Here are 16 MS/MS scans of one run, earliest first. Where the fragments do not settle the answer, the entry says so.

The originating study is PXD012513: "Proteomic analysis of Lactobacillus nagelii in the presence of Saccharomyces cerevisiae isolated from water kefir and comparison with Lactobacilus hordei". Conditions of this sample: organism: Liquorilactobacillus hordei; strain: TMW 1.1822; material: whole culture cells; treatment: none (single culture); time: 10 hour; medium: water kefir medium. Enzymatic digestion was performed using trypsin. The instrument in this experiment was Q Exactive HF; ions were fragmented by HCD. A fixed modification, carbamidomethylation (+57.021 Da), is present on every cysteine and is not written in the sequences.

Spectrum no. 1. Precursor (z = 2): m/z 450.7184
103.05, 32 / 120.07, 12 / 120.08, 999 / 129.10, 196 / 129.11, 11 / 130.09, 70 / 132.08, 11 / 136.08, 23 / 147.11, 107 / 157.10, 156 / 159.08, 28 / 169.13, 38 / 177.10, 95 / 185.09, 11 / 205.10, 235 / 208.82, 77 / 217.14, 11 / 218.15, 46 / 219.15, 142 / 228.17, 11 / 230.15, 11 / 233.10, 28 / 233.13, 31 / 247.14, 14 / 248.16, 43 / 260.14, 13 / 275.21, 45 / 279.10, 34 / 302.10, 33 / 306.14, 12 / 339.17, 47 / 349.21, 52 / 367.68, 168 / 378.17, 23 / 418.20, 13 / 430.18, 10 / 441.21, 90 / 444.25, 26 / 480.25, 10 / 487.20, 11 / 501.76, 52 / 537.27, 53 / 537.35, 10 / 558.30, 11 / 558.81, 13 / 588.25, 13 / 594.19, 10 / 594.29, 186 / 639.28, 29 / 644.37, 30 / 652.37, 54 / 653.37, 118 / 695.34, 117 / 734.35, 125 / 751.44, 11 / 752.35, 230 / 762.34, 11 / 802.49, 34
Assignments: 120.08: Imm-F | 129.10: y_1-H2O | 130.09: y_1-NH3 | 147.11: y_1 | 159.08: int. GT | 177.10: a_2 | 205.10: b_2 | 230.15: y_2-H2O | 233.10: int. MT | 248.16: y_2 | 306.14: b_3 | 339.17: y_7-H2O²⁺ | 349.21: y_3 | 367.68: y_8-H2O²⁺ | 441.21: p-H2O²⁺ | 480.25: y_4 | 537.27: y_5 | 594.29: y_6 | 695.34: y_7 | 734.35: y_8-H2O | 752.35: y_8
Peptide candidates:
1. FGTGGMTTK at M+1, 99%
Matched intensity: 70%
Neutral mass: 899.422 Da (M+1 peak)

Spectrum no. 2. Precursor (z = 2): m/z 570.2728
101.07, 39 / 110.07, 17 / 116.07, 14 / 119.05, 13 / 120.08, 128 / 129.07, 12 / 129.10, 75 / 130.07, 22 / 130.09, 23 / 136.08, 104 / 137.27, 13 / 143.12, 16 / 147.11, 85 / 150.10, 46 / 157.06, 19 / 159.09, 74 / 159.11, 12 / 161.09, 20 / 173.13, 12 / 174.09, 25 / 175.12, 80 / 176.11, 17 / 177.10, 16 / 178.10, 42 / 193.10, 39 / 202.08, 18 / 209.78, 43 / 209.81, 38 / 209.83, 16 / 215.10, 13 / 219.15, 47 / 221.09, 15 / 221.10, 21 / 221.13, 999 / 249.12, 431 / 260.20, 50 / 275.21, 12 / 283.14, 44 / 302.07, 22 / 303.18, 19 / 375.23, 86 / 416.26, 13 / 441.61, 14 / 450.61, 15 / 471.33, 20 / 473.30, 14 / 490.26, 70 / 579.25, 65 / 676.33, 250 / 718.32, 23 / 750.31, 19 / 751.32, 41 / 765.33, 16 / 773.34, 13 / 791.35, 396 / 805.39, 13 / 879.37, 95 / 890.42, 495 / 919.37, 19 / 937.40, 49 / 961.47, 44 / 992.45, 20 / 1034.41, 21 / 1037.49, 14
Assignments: 120.08: Imm-F | 175.12: y_1 | 215.10: int. VD | 221.13: a_2 | 249.12: b_2 | 375.23: y_3 | 490.26: y_4 | 676.33: y_6 | 773.34: y_7-H2O | 791.35: y_7 | 890.42: y_8 | 1037.49: y_9
Peptide candidates:
1. TFVDGEDISR at M+1, 99%
Matched intensity: 65%
Neutral mass: 1138.531 Da (M+1 peak)

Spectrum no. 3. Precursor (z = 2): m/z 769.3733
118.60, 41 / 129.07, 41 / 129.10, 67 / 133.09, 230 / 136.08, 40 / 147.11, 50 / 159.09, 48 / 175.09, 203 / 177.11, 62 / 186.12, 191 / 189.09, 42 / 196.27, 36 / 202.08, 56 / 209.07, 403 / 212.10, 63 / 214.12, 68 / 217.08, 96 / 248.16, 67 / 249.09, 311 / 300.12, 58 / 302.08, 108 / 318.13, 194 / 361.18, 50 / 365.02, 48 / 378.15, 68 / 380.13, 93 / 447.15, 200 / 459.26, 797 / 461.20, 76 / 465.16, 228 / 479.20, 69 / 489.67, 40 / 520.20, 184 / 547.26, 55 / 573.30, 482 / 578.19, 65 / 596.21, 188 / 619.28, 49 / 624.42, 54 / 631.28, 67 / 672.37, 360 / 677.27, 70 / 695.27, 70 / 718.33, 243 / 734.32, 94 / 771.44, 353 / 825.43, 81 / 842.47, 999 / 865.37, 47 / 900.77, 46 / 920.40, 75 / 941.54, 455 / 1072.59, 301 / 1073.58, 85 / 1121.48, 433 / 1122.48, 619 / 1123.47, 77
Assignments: 129.10: y_1-H2O | 147.11: y_1 | 186.12: int. VN-CO | 189.09: a_2 | 212.10: int. NP | 214.12: int. VN | 217.08: b_2 | 248.16: y_2 | 249.09: int. TM(ox) | 300.12: b_3-H2O | 318.13: b_3 | 378.15: int. M(ox)MV | 380.13: int. TM(ox)M | 447.15: b_4-H2O | 459.26: y_4 | 465.16: b_4 | 479.20: int. TM(ox)MV | 573.30: y_5 | 578.19: b_5-H2O | 596.21: b_5 | 672.37: y_6 | 677.27: b_6-H2O | 695.27: b_6 | 771.44: y_7 | 842.47: y_8 | 865.37: b_8 | 941.54: y_9 | 1072.59: y_10
Peptide candidates:
1. TDTM(ox)MVAVVNPNTK at M+1, 99%
Matched intensity: 62%
Neutral mass: 1536.732 Da (M+1 peak)

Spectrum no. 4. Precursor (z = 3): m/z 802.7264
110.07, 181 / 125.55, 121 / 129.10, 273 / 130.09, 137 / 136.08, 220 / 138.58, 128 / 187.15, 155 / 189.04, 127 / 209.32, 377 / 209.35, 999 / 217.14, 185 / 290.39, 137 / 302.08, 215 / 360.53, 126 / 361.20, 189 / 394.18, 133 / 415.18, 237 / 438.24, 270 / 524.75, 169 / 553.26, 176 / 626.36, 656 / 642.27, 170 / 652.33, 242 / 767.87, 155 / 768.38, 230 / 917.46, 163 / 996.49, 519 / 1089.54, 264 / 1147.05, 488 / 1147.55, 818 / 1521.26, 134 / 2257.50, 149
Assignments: 110.07: Imm-H | 129.10: y_1-H2O | 130.09: y_1-NH3 | 136.08: Imm-Y | 415.18: b_4 | 438.24: y_3 | 553.26: y_4 | 652.33: y_5 | 767.87: y_13²⁺ | 917.46: y_16²⁺ | 996.49: y_18²⁺ | 1089.54: y_20²⁺ | 1147.05: y_21²⁺ | 1147.55: y_21²⁺ iso1
Peptide candidates:
1. IN(deam)GEGTTVVMATHNSQIVDQYK, 90%
Precursor error: +1.7 ppm
Matched intensity: 48%
Neutral mass: 2405.157 Da

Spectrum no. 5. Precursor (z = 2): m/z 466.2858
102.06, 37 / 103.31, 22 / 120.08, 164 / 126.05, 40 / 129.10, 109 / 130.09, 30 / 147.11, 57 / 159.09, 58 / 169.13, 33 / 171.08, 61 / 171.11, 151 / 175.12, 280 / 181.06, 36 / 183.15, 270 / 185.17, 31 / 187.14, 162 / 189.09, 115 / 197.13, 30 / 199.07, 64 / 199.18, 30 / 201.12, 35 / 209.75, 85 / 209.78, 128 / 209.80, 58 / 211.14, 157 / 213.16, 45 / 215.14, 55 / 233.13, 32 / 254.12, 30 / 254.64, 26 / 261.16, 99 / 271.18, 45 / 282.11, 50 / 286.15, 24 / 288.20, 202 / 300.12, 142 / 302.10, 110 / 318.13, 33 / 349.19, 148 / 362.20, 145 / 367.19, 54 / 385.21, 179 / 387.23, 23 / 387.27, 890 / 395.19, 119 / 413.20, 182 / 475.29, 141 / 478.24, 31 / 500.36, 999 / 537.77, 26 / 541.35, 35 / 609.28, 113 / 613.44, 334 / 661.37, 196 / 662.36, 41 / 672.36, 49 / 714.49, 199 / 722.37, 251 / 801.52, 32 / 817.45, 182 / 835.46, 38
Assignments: 102.06: a_1 | 175.12: y_1 | 185.17: int. IV-CO | 187.14: int. TL-CO | 189.09: a_2 | 197.13: int. TL-H2O | 199.07: b_2-H2O | 213.16: int. IV | 215.14: int. TL | 271.18: y_2-NH3 | 288.20: y_2 | 300.12: b_3-H2O | 318.13: b_3 | 387.27: y_3 | 413.20: b_4-H2O | 500.36: y_4 | 613.44: y_5 | 714.49: y_6 | 801.52: y_7
Peptide candidates:
1. ESTLIVLR at M+1, 99%
Matched intensity: 51%
Neutral mass: 930.557 Da (M+1 peak)

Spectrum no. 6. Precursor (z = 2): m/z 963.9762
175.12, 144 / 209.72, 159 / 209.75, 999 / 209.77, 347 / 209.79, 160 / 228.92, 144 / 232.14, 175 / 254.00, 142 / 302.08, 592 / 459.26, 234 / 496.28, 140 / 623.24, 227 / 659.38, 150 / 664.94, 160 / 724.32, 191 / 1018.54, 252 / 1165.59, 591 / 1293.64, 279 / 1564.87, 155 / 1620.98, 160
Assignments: 175.12: y_1 | 232.14: y_2 | 459.26: y_4 | 659.38: y_6 | 1018.54: y_10 | 1165.59: y_11 | 1293.64: y_12
Peptide candidates:
1. LANGNYQFSSANSINIGR at M+1, 80%
2. LAN(deam)GNYQFSSANSINIGR, 5%
A deamidated peptide is hard to tell from a heavier isotope of the unmodified one.
Neutral mass: 1925.938 Da (M+1 peak)

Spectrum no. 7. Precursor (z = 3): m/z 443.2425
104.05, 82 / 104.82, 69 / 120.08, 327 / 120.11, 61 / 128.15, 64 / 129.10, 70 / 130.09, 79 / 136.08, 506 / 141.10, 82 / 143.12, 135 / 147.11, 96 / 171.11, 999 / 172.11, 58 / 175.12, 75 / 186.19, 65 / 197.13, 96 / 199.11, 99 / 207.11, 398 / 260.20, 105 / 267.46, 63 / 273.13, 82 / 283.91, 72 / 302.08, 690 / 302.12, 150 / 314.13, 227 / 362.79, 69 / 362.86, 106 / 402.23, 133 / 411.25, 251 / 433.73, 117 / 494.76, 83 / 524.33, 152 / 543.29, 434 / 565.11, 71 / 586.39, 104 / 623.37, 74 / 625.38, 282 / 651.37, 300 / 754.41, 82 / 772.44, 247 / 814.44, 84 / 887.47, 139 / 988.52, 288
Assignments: 120.08: Imm-F | 143.12: a_2 | 171.11: b_2 | 175.12: y_1 | 199.11: int. PT | 314.13: int. PTD | 411.25: y_3 | 494.76: y_8²⁺ | 524.33: y_4 | 543.29: y_9²⁺ | 625.38: y_5 | 772.44: y_6 | 887.47: y_7 | 988.52: y_8
Peptide candidates:
1. LGAPTDFTIHVR at M+1, 99%
Matched intensity: 48%
Neutral mass: 1326.706 Da (M+1 peak)

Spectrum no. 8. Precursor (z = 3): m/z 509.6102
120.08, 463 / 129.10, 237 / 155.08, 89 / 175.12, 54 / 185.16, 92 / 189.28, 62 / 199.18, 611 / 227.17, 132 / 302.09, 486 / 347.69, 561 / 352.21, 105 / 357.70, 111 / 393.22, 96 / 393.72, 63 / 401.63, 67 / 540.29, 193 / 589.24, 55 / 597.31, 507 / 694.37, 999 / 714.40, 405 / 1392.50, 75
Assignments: 120.08: Imm-F | 155.08: int. PG | 175.12: y_1 | 199.18: a_2 | 227.17: b_2 | 347.69: y_6²⁺ | 393.22: y_3 | 540.29: y_4 | 597.31: y_5 | 694.37: y_6
Peptide candidates:
1. ILKNDFTPGFFAR at M+1, 98%
Matched intensity: 68%
Neutral mass: 1525.809 Da (M+1 peak)

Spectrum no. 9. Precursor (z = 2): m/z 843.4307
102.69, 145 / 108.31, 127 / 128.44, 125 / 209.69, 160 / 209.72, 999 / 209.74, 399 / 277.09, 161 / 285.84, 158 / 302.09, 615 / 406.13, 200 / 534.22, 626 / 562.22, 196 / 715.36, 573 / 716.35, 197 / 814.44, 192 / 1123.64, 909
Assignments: 277.09: b_2 | 406.13: b_3 | 534.22: a_5 | 562.22: b_5 | 715.36: y_6 | 814.44: y_7 | 1123.64: y_10
Peptide candidates:
1. M(ox)EEGVPLVVPEVNEK at M+1, 90%
Matched intensity: 49%
Neutral mass: 1684.847 Da (M+1 peak)

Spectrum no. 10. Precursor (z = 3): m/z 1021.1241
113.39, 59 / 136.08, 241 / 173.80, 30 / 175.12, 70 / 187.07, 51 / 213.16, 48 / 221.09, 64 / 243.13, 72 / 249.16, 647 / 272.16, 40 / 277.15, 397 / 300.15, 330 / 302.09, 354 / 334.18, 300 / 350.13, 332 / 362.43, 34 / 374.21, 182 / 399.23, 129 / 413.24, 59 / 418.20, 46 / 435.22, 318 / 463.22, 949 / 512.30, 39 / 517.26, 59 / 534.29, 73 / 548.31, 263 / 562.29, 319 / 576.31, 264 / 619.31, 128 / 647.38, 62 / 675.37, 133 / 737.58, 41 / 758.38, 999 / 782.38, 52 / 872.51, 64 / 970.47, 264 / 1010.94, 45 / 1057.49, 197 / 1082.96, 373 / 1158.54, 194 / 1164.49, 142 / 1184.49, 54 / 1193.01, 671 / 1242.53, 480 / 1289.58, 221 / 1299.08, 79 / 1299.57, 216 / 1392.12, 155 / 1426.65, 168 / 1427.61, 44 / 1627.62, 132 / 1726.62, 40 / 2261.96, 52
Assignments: 136.08: Imm-Y | 175.12: y_1 | 187.07: int. GE | 213.16: int. IV | 221.09: int. YG | 243.13: int. EI | 249.16: a_2 | 277.15: b_2 | 300.15: int. GEI | 334.18: b_3 | 350.13: int. YGE | 374.21: y_4 | 399.23: int. GEIV | 435.22: a_4 | 463.22: b_4 | 548.31: a_5 | 576.31: b_5 | 647.38: a_6 | 675.37: b_6 | 758.38: y_8 | 970.47: y_10 | 1010.94: y_19²⁺ | 1057.49: y_11 | 1082.96: y_21²⁺ | 1158.54: y_12 | 1164.49: y_22²⁺ | 1184.49: y_23-NH3²⁺ | 1193.01: y_23²⁺ | 1242.53: y_24²⁺ | 1289.58: y_13 | 1299.08: y_25²⁺ | 1299.57: y_25²⁺ iso1 | 1392.12: y_27²⁺ | 1426.65: y_14
Peptide candidates:
1. IYGEIVGYGSTCDAFHMTSPDPTGEGAAR at M+2, 99%
Matched intensity: 85%
Neutral mass: 3060.350 Da (M+2 peak)

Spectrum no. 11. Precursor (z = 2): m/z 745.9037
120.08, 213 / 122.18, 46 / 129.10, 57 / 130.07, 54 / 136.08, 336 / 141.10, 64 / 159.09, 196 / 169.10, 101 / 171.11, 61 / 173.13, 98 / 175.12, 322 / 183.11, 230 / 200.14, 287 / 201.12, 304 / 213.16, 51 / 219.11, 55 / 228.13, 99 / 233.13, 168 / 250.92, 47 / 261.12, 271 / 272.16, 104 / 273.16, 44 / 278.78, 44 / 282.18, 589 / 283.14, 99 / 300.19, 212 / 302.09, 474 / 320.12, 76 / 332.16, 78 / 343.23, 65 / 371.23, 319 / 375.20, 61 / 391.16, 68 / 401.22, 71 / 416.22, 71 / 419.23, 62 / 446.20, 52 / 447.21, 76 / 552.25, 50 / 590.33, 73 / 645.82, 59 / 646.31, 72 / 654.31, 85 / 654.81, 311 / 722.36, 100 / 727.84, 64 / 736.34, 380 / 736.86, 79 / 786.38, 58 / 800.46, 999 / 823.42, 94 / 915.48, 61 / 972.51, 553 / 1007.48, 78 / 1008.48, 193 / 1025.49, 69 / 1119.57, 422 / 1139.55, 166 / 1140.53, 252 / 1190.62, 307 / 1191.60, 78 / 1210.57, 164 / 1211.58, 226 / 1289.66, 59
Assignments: 120.08: Imm-F | 171.11: int. VA | 173.13: a_2 | 175.12: y_1 | 183.11: b_2-H2O | 200.14: int. IN-CO | 201.12: b_2 | 219.11: int. AF | 228.13: int. IN | 272.16: int. TVA | 282.18: b_3-H2O | 300.19: b_3 | 320.12: int. FGD | 343.23: a_4 | 371.23: b_4 | 375.20: int. VAFG | 391.16: int. AFGD | 416.22: int. TINS | 419.23: int. TVAF | 590.33: y_5 | 800.46: y_7 | 915.48: y_8 | 972.51: y_9 | 1119.57: y_10 | 1190.62: y_11 | 1289.66: y_12
Peptide candidates:
1. VTVAFGDPITINSR at M+1, 99%
Matched intensity: 54%
Neutral mass: 1489.793 Da (M+1 peak)

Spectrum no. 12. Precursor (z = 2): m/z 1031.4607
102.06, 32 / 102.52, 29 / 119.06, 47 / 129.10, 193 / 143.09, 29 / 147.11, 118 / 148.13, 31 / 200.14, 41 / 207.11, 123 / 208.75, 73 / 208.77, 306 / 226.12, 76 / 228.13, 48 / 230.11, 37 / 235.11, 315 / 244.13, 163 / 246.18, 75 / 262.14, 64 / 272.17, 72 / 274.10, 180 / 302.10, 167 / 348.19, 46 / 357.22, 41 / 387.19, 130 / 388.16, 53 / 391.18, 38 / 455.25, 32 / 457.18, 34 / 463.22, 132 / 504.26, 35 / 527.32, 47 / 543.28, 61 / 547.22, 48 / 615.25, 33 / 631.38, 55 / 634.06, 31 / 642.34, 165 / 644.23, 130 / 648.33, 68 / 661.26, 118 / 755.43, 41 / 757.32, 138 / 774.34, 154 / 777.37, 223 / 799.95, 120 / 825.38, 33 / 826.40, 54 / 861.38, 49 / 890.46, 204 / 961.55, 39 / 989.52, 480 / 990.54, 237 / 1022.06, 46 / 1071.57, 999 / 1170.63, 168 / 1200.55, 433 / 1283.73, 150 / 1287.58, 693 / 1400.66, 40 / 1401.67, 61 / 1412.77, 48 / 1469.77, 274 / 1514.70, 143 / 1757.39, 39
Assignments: 102.06: Imm-E | 129.10: y_1-H2O | 147.11: y_1 | 244.13: y_2-H2O | 262.14: y_2 | 274.10: b_3 | 348.19: int. SFL | 387.19: b_4 | 388.16: int. LCN | 391.18: y_3 | 504.26: y_4 | 547.22: b_5 | 644.23: b_6-NH3 | 661.26: b_6 | 757.32: b_7-NH3 | 774.34: b_7 | 861.38: b_8 | 1200.55: y_10 | 1287.58: y_11 | 1400.66: y_12 | 1401.67: y_12 iso1 | 1514.70: y_13
Peptide candidates:
1. SGELCNISPYDSSFLEDK at M+1, 99%
Matched intensity: 36%
Neutral mass: 2060.907 Da (M+1 peak)

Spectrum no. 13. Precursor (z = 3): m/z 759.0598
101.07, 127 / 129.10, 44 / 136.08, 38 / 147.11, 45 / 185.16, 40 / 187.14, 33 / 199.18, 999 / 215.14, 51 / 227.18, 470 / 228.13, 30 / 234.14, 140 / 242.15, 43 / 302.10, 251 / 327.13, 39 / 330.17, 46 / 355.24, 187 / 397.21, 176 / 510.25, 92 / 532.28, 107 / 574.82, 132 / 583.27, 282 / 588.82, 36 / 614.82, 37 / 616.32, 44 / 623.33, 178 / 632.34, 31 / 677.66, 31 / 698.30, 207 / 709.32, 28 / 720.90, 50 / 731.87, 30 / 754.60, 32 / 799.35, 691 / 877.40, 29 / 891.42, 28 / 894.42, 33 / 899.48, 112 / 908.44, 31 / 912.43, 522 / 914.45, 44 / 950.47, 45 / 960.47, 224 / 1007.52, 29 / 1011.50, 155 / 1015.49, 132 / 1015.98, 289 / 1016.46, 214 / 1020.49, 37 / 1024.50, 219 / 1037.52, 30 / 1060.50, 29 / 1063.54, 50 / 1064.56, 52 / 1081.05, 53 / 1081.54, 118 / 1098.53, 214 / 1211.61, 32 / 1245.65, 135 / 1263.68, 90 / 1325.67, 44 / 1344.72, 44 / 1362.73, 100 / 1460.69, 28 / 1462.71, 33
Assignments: 101.07: Imm-Q | 129.10: y_1-H2O | 136.08: Imm-Y | 147.11: y_1 | 187.14: int. IT-CO | 199.18: a_2 | 215.14: int. IT | 227.18: b_2 | 228.13: int. NL | 234.14: y_2 | 242.15: int. IQ | 302.10: int. DGE | 330.17: int. ITD | 355.24: b_3 | 397.21: y_3 | 532.28: b_9²⁺ | 583.27: y_5 | 588.82: b_10²⁺ | 623.33: b_11-H2O²⁺ | 632.34: b_11²⁺ | 698.30: y_6 | 731.87: y_13²⁺ | 799.35: y_7 | 894.42: y_8-H2O | 908.44: y_16-NH3²⁺ | 912.43: y_8 | 960.47: y_17²⁺ | 1011.50: y_9 | 1015.49: y_18-H2O²⁺ | 1015.98: y_18-NH3²⁺ | 1024.50: y_18²⁺ | 1063.54: b_9 | 1081.05: y_19²⁺ | 1098.53: y_10 | 1211.61: y_11 | 1245.65: b_11-H2O | 1263.68: b_11 | 1325.67: y_12 | 1344.72: b_12-H2O | 1362.73: b_12 | 1462.71: y_13
Peptide candidates:
1. IIQSQIEHNLSVITDGEYSK at M+1, 99%
Matched intensity: 83%
Neutral mass: 2274.158 Da (M+1 peak)

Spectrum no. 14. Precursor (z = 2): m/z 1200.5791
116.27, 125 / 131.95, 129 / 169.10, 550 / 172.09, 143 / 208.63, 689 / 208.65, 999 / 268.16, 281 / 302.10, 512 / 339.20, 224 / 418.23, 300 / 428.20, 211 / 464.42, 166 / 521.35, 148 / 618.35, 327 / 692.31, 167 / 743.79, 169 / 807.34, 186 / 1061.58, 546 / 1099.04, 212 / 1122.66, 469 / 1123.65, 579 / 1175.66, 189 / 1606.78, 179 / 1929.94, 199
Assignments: 268.16: int. PAV | 418.23: y_4 | 428.20: int. PAVC | 618.35: y_6 | 692.31: int. PAVCYT | 1061.58: y_11 | 1099.04: y_21²⁺ | 1929.94: y_18
Peptide candidates:
1. AMPAVCYTDSEIATTGLTVAEAK at M+1, 60%
2. other, 40%
Neutral mass: 2399.144 Da (M+1 peak)

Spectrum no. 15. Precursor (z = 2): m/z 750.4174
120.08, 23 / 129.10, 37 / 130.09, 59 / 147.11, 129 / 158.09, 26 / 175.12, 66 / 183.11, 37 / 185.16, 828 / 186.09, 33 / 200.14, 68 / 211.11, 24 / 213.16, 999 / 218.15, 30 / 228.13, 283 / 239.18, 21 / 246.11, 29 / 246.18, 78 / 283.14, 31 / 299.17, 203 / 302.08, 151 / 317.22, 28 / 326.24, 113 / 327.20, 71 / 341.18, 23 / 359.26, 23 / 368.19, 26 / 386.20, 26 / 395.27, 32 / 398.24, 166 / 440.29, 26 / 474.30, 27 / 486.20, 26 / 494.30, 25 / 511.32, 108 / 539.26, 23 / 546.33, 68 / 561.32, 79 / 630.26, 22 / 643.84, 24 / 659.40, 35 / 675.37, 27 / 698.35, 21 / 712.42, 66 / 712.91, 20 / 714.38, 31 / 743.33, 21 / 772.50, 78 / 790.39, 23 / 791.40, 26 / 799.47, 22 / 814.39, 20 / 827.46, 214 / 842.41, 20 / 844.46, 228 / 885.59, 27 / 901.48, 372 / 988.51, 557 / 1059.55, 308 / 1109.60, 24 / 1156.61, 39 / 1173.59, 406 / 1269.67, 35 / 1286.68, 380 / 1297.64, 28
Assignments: 129.10: y_1-H2O | 130.09: y_1-NH3 | 147.11: y_1 | 158.09: int. NA-CO | 185.16: a_2 | 186.09: int. NA | 200.14: int. IN-CO | 213.16: b_2 | 228.13: int. IN | 246.18: y_2 | 299.17: int. INA | 326.24: b_3 | 327.20: int. VIN | 359.26: y_3 | 386.20: int. INAS | 398.24: int. VINA | 440.29: b_4 | 474.30: y_4 | 494.30: b_5-NH3 | 511.32: b_5 | 561.32: y_5 | 643.84: y_12²⁺ | 698.35: int. PWSDLV | 844.46: y_7 | 901.48: y_8 | 988.51: y_9 | 1059.55: y_10 | 1173.59: y_11 | 1286.68: y_12
Peptide candidates:
1. IVINASGPWSDLVK at M+1, 99%
Matched intensity: 80%
Neutral mass: 1498.820 Da (M+1 peak)

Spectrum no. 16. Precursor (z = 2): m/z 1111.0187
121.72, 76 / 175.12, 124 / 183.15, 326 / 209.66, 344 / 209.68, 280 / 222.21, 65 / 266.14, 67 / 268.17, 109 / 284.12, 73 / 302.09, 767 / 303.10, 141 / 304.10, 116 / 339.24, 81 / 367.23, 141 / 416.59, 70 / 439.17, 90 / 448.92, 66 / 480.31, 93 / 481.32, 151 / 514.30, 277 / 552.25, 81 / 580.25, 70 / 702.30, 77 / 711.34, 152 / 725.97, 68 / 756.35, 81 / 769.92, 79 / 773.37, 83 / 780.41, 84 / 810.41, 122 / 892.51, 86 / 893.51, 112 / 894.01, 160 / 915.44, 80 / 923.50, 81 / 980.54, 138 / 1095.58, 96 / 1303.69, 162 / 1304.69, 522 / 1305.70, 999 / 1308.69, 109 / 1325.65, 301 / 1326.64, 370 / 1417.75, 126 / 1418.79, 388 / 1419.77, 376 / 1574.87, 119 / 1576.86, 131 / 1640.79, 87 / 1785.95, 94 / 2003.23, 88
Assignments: 175.12: y_1 | 304.10: b_3 | 552.25: a_5 | 580.25: b_5 | 711.34: y_6 | 810.41: y_7 | 923.50: y_8 | 1325.65: y_11 | 1640.79: y_14
Peptide candidates:
1. MGDYITN(deam)VSEWIVYTNTGR at M+1, 85%
2. other, 15%
Matched intensity: 13%
Neutral mass: 2220.023 Da (M+1 peak)